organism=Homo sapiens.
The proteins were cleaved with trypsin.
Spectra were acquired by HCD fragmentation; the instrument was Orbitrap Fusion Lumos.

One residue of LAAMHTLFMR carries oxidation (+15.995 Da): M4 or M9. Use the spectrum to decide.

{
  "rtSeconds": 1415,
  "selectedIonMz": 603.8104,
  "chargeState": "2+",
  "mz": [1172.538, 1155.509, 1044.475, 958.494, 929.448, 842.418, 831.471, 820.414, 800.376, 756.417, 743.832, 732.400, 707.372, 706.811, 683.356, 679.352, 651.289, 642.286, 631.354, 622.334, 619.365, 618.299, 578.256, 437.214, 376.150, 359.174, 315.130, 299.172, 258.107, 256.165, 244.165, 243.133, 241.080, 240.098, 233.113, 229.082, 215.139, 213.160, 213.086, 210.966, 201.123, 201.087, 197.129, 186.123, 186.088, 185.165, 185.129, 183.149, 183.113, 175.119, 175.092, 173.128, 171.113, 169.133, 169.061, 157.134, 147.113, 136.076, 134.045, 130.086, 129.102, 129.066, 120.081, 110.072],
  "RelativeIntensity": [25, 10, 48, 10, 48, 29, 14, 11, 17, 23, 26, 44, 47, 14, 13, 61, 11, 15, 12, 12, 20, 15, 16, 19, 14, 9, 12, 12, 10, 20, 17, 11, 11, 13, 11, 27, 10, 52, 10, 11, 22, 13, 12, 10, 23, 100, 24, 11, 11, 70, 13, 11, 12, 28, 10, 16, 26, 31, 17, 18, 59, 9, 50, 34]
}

The site that agrees with y5 at 683.356 and y6 at 820.414 is M9 and not M4. LAAMHTLFM[Oxidation]R, with M9 as the site.

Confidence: 98%
Fragment matches:
mz,ion
110.072,imm(H)
120.081,imm(F)
157.134,a2
175.119,y1
185.129,b2
256.165,b3
683.356,y5
756.417,y6-CH4SO
820.414,y6
958.494,y8-CH4SO
Likely co-fragmented peptide: IVLGQEQDSYGGKFDR/3 at m/z 604.64, with b2 213.160, y3 437.214, y5 622.334, y6 679.352, y7 842.418, y8 929.448, y9 1044.475, y10 1172.538